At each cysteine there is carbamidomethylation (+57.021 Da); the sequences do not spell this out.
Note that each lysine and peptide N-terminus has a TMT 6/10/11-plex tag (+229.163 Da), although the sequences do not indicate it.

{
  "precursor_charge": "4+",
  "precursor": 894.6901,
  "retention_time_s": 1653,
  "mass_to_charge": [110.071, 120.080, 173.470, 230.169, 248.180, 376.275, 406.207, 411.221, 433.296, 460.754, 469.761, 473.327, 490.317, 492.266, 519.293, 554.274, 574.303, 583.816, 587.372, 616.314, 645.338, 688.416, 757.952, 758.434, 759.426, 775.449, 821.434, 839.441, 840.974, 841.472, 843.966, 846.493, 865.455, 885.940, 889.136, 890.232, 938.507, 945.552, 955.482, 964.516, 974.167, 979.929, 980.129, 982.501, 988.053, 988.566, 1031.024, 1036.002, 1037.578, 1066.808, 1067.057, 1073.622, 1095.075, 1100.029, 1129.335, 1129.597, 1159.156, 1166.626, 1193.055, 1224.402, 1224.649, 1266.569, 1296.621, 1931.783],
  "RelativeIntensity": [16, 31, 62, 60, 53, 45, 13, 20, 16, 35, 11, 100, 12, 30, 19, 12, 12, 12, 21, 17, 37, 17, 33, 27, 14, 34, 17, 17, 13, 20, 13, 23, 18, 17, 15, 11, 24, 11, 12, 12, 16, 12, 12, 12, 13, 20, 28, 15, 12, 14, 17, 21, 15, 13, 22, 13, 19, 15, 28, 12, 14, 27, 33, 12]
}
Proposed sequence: DAGPPATVVEMGTFVHACEGEM(+15.99)VVASTNPK, probability 98%
Modified residues: oxidation on M22
Calculated mass: 3574.7512 Da
From protein: H/ACA ribonucleoprotein complex subunit (CTHT_0048300, G0SAZ1)
Protein positions: 28-57
Protein's organism: Chaetomium thermophilum
Order not shown by the fragments: D1-T7, M11-A17, C18-E19, G20-E21
Fragment assignments:
376.275	y1
473.327	y2
587.372	y3
688.416	y4
775.449	y5
846.493	y6
945.552	y7
839.441	b7
938.507	b8
1037.578	b9
1166.626	b10
955.482	b17++
1100.029	b19++
1193.055	b21++
1266.569	b22++
821.434	b7-H2O
110.071	imm. H
120.080	imm. F
230.169	tag ion

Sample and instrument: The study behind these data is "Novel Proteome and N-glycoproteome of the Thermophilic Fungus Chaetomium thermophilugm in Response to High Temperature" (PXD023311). This one is from Thermochaetoides thermophila. The sample: strain: CGMCC 3.17990; material: mycelium; medium: CCM medium; time: 3 days growth; temperature: 30, 50 and 55 °C mixed in one TMT set; fraction: 13. The protease used was trypsin. Acquired on Q Exactive Plus with HCD.